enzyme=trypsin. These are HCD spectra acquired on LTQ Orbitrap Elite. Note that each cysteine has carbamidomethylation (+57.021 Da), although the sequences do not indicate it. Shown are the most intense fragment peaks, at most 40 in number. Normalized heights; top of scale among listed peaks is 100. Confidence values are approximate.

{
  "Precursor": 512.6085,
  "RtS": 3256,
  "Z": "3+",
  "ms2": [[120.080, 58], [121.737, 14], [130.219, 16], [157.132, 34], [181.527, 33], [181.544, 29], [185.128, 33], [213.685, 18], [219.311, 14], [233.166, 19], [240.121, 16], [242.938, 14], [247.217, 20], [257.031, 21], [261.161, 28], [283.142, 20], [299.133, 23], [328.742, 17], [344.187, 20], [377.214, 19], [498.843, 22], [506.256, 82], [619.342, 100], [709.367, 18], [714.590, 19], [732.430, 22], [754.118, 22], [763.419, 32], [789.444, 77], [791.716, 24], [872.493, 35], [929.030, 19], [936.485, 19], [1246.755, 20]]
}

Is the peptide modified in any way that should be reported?
Modified: yes (oxidation on M8).

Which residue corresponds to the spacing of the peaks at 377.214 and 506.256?
Difference 129.042, in line with glutamate (E) (residue mass 129.043).

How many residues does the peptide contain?
Peptide length = 15 residues.

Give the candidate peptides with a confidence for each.
IAASSAVM[Oxidation]GLIETTR
Est. probability: 0.99
Could also be: none in contention

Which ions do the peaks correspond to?
619.34 → y5
506.26 → y4
789.44 → y7
157.13 → a2
185.13 → b2
732.43 → y6
377.21 → y3
936.49 → y8

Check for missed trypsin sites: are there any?
No missed cleavages.

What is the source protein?
Enoyl-CoA hydratase domain-containing protein 2, mitochondrial (Echdc2, Q3TLP5), residues 155 to 169.

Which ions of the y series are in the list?
y3, y4, y5, y6, y7 and y8.